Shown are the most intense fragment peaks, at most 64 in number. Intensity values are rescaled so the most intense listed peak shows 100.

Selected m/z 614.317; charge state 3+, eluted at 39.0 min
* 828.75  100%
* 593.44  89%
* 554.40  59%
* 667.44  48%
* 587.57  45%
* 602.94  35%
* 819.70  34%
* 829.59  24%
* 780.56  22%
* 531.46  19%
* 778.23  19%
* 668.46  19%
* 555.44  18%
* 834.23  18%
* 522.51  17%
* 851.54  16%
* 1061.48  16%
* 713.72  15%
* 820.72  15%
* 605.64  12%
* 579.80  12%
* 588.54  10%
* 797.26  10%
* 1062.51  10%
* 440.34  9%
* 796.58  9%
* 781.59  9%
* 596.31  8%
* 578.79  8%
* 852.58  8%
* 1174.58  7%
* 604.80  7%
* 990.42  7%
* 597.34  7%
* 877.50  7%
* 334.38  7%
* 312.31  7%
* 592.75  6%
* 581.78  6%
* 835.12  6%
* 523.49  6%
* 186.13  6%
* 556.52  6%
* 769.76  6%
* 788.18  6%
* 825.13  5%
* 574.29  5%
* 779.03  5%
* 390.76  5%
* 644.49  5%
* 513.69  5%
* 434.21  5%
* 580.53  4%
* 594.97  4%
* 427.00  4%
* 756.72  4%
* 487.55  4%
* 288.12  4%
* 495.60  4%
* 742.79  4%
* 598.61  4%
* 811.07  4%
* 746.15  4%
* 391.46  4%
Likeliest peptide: GKTENM(ox)EALAILNQHR
Estimated probability: 99%
Explained intensity: 60% | Bonds covered: 11 of 15 | Observed mass: 1839.929 Da
Ion assignments: 312.31 (y2); 440.34 (y3); 554.40 (y4); 667.44 (y5); 334.38 (y5++); 780.56 (y6); 390.76 (y6++); 851.54 (y7); 713.72 (y12++); 778.23 (y13++); 828.75 (y14++); 186.13 (b2); 877.50 (b8); 990.42 (b9); 1061.48 (b10); 531.46 (b10++); 1174.58 (b11); 587.57 (b11++); 644.49 (b12++); 834.23 (b15++); 819.70 (y14-H2O++); 522.51 (b10-H2O++); 555.44 (y4 iso1); 668.46 (y5 iso1); 781.59 (y6 iso1); 852.58 (y7 iso1); 1062.51 (b10 iso1)

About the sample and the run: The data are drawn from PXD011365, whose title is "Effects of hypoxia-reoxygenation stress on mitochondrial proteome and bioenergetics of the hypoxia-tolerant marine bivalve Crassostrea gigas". Source species: Magallana gigas. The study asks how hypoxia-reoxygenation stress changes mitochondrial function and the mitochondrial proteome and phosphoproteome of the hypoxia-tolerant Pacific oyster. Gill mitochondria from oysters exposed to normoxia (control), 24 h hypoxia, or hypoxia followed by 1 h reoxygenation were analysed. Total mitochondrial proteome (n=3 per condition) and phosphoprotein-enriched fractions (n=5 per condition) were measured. Sample details: material: gill mitochondria. The enzyme used for digestion was trypsin. Peptide fragmentation: CID. Fragments were measured at unit resolution, so match them within 0.5 m/z.